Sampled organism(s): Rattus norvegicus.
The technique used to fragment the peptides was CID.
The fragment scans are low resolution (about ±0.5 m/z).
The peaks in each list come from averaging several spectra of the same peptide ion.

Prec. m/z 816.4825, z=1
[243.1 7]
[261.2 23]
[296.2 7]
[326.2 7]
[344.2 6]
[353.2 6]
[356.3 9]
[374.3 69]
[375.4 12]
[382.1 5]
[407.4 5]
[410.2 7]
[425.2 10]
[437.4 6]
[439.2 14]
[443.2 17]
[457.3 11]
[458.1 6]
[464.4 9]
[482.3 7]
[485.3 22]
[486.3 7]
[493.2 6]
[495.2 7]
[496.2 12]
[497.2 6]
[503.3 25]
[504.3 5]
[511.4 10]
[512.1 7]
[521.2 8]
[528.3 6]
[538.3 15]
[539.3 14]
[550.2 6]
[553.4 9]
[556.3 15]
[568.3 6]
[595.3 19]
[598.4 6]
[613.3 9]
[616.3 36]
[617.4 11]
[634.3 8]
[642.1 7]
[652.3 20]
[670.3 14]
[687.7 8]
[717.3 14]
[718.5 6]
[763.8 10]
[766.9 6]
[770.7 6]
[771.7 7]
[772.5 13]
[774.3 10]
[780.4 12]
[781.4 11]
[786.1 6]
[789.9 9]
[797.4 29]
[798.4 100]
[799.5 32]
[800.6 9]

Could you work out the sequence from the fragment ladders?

Precursor at m/z 816.4825 and 1+, hence neutral mass 815.475 Da.

Reading the y ions from the C-terminus, with water plus a proton (19.018) as the start:
y ion 261.2: +242.2 = perhaps E + L/I, or K/Q + N (order unknown)
y ion 374.3: +113.1 = L/I
y ion 503.3: +129.0 = E
y ion 616.3: +113.0 = L/I
y ion 717.3: +101.0 = T
Between the last y ion and the whole peptide (MH+): 99.2 = V

b series read N-terminus first; origin at a proton (1.007):
b ion 443.2: +442.2 = an unassigned stretch
b ion 556.3: +113.1 = L/I
b ion 613.3: +57.0 = G
b ion 670.3: +57.0 = G
Last b ion to whole peptide (MH+, less water): 128.2 = K/Q

It matches VTLELGGK, which is 815.475 Da by calculation. The masses do not tell L from I or K from Q, so that choice is not read from the ladders.

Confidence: firm
Annotated peaks: 261.2 y_3+, 374.3 y_4+, 503.3 y_5+, 616.3 y_6+, 717.3 y_7+, 443.2 b_4+, 556.3 b_5+, 613.3 b_6+, 670.3 b_7+, 485.3 y_5-H2O+, 425.2 b_4-H2O+, 538.3 b_5-H2O+, 595.3 b_6-H2O+, 652.3 b_7-H2O+, 798.4 precursor-H2O+, 375.4 y_4+ 13C, 486.3 y_5-H2O+ 13C, 504.3 y_5+ 13C, 617.4 y_6+ 13C